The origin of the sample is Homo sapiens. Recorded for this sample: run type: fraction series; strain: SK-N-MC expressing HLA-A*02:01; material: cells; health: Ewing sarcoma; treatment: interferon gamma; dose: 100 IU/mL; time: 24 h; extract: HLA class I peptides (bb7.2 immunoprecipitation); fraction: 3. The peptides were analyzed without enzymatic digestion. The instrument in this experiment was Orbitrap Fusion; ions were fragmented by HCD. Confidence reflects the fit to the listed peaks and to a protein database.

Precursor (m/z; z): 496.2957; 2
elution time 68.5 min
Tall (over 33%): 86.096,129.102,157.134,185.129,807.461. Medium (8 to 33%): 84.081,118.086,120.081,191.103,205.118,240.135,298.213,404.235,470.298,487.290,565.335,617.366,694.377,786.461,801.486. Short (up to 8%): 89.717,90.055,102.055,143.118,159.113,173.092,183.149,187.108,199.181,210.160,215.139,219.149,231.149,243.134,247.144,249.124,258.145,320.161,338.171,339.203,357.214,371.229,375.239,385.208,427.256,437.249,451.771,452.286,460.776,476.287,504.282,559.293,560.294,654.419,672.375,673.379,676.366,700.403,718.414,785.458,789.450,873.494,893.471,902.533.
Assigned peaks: 90.055 y1 +A | 191.103 y2 +T | 338.171 y3 +F | 565.335 y5 +KV | 694.377 y6 +E | 807.461 y7 +L | 404.235 y7 2+ | 460.776 y8 2+ +I | 185.129 b2 +AI | 298.213 b3 +L | 427.256 b4 +E | 654.419 b6 +KV | 801.486 b7 +F | 902.533 b8 +T | 451.771 b8 2+ | 173.092 y2-H2O | 320.161 y3-H2O | 676.366 y6-H2O | 789.450 y7-H2O | 157.134 a2 | 487.290 precursor-H2O 2+ | 215.139 internal-LE-CO | 219.149 internal-VF-CO | 240.135 internal-EK-H2O | 243.134 internal-LE | 247.144 internal-VF | 249.124 internal-FT | 258.145 internal-EK | 339.203 internal-EKV-H2O | 357.214 internal-EKV | 371.229 internal-LEK | 375.239 internal-KVF | 470.298 internal-LEKV | 476.287 internal-KVFT | 504.282 internal-EKVF | 84.081 immonium K-NH3 | 86.096 immonium L/I | 102.055 immonium E | 120.081 immonium F
Sequence: AILEKVFTA, 99%
Chemical formula: C47H78N10O13
Monoisotopic mass: 990.5750 Da
Intensity explained: 78%
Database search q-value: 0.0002
Source protein: Ceramide synthase 6 (CERS6, Q6ZMG9)
Location: 81-89
Organism: Homo sapiens
Observed mass: 990.577 Da